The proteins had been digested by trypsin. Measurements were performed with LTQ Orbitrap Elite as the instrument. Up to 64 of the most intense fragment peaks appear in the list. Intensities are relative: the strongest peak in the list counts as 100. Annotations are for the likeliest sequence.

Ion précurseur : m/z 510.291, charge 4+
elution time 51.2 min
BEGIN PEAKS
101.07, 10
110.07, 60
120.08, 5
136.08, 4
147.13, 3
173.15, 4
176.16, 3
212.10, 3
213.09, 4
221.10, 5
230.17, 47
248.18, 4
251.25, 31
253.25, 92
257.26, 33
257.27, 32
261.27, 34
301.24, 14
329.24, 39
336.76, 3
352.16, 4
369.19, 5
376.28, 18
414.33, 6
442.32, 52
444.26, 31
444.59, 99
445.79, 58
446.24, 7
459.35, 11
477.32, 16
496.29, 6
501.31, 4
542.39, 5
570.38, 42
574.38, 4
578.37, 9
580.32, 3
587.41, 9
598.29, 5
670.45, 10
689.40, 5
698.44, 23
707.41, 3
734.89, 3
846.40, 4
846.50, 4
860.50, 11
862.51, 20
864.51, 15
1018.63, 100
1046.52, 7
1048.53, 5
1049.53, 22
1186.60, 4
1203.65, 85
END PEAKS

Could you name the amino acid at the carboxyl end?
Residue: lysine (K).

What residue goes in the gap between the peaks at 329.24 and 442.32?
The residue mass of leucine or isoleucine (L/I) is 113.08, which matches the gap of 113.08.

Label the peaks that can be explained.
{"y8": 1203.65, "Imm-H": 110.07, "b2": 442.32, "cleaved tag": 230.17, "b3": 570.38, "b1": 329.24, "b4": 698.44, "y1": 376.28, "y2": 477.32, "a1": 301.24, "Imm-Q": 101.07, "a4": 670.45, "y3": 578.37, "a2": 414.33, "y6++": 496.29, "int PDR": 369.19, "y4-H2O": 689.40, "a3": 542.39, "int PD": 213.09, "y10++": 734.89, "y4": 707.41}

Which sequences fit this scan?
[TMT6plex]-VIQQHPDRQETTK[TMT6plex] (99%)

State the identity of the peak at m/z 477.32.
m/z 477.32 is due to y2, that is, the last 2 residues (TK), charge 1+.